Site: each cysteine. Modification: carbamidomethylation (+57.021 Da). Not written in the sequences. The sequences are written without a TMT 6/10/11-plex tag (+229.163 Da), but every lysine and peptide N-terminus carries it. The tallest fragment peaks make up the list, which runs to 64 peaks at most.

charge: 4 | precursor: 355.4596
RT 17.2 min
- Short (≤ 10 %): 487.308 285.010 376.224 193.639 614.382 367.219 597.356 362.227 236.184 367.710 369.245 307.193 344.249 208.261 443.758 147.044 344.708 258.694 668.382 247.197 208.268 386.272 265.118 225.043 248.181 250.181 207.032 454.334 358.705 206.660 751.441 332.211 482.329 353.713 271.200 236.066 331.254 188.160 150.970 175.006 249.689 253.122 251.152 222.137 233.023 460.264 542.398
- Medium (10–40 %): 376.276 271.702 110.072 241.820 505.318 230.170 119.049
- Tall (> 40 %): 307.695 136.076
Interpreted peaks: 376.276 (y(1)), 505.318 (y(2)), 668.382 (y(3)), 386.272 (b(1)), 193.639 (b(1)^2+), 250.181 (b(2)^2+), 614.382 (b(3)), 307.695 (b(3)^2+), 751.441 (b(4)), 376.224 (b(4)^2+), 251.152 (b(4)^3+), 487.308 (y(2)-18), 482.329 (b(2)-17), 597.356 (b(3)-17), 367.219 (b(4)-18^2+), 367.710 (b(4)-17^2+), 110.072 (imm(H)), 136.076 (imm(Y)), 230.170 (tag ion)
ID: RLDHYEK
Estimated confidence: 0.99
Mods: only the fixed ones | Mass error: +0.7 ppm | Matched intensity: 72% | Cleavages seen: 6 of 6 | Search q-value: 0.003 | Protein match: Protein transport protein Sec24D (SEC24D, O94855) | Protein's organism: Homo sapiens | Neutral mass: 1417.809 Da

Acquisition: Sample source (organism): Homo sapiens. The sample: run type: fraction series; material: cells; fraction: 4. The proteins had been digested by trypsin. The instrument in this experiment was Q Exactive HF; ions were fragmented by HCD.